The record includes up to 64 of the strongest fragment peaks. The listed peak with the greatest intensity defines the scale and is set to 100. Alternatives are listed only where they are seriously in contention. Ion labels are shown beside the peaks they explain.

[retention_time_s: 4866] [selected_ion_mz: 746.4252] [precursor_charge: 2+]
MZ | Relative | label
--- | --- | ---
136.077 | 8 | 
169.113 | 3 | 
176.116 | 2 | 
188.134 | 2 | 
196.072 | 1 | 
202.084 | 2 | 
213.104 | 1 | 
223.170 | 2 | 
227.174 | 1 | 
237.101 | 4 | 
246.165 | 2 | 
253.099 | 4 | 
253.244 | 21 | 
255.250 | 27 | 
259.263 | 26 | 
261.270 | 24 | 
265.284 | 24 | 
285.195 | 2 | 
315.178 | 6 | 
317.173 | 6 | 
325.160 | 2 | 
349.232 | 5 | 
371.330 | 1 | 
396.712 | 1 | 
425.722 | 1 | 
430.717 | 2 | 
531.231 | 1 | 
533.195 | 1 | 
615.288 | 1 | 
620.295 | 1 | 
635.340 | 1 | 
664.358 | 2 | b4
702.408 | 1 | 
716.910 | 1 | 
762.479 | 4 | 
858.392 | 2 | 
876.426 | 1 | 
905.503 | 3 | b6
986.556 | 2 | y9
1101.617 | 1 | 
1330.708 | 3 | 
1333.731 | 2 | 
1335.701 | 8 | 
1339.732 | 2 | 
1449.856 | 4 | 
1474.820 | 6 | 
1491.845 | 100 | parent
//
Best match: [TMTpro]-SNSAQLLVEAR (0.90)
Modified residues: a TMTpro tag on the N-terminus; Precursor mass error: -1.3 ppm; Share of listed intensity explained: 33%; Backbone bonds with an ion: 3 of 10; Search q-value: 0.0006; Precursor neutral mass: 1490.836 Da

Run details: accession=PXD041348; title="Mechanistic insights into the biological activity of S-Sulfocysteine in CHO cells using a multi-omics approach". Species of origin: Cricetulus griseus. The sample: run type: fraction series; strain: CHO-K1 GS; material: cells; extract: tryptic peptides, high pH reversed-phase fraction; fraction: fraction 2. Digestion protease: trypsin. Acquisition instrument: timsTOF Pro.